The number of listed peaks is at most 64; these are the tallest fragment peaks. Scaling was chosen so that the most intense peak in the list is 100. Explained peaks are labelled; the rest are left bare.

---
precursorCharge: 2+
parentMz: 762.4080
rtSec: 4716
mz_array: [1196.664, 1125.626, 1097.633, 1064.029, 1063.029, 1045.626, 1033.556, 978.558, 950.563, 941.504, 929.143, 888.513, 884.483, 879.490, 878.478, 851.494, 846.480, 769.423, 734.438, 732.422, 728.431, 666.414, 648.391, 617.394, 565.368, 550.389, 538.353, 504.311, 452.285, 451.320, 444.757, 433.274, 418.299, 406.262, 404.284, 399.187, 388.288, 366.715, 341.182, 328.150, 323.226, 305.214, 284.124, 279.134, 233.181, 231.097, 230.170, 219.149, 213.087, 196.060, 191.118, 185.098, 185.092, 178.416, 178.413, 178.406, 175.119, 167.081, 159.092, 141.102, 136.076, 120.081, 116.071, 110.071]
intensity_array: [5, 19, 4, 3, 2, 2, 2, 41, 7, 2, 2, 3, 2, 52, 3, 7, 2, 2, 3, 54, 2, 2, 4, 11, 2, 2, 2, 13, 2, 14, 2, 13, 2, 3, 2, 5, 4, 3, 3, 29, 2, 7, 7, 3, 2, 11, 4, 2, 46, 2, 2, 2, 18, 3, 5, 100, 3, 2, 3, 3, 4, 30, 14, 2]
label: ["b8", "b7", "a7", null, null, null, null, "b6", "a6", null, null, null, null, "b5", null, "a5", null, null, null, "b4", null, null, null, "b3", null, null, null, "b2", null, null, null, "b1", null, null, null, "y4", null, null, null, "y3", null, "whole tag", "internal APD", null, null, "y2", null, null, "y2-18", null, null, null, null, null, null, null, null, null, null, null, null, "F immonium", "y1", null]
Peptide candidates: {"[+304.2071]-QALDFVFAPDP": "99%"}
Mods: a TMTpro tag on the N-terminus | Calculated mass: 1522.7992 Da | Precursor error: +1.5 ppm | Matched intensity: 62% | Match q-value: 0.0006 | Protein: Aspartate beta-hydroxylase domain-containing protein 1 (ASPHD1, Q5U4P2) | Organism: Homo sapiens | Precursor neutral mass: 1522.801 Da

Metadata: Sample from Homo sapiens. The proteins had been digested by trypsin. Peptides were fragmented with HCD and the spectra were recorded on Orbitrap Fusion Lumos.